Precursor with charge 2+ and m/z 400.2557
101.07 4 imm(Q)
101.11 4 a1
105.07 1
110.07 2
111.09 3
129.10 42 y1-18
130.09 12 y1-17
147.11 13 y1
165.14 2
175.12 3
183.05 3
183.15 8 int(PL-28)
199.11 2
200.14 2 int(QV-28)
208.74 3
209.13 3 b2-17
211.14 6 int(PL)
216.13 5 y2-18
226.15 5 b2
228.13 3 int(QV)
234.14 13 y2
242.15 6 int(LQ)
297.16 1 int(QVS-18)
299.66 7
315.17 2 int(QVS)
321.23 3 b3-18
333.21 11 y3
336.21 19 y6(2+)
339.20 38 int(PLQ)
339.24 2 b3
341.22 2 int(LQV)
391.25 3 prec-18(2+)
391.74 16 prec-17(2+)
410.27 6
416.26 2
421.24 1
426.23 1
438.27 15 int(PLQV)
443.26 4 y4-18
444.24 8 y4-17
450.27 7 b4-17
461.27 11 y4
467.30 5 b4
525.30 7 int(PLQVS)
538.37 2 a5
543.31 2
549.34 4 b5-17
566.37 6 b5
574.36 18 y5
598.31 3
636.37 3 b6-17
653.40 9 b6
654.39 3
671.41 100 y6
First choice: KPLQVSK
Match confidence: very strong
Runners-up: none in contention
Mods: none; Chemical formula: C36H66N10O10; Calculated monoisotopic mass: 798.4963 Da; Source protein: Synaptopodin 2-like protein (SYNPO2L, Q9H987); Location: 29-35; Species: Homo sapiens; Observed mass: 798.497 Da; Stretches of unproven order: none

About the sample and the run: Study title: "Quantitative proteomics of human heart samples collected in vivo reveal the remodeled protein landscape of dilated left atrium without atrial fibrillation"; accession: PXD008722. Source species: Homo sapiens. The sample: material: right atrium biopsy; clinical group: mitral valve regurgitation; fraction: 7. Digestion enzyme: trypsin. Peptides were fragmented with HCD and the spectra were recorded on Q Exactive.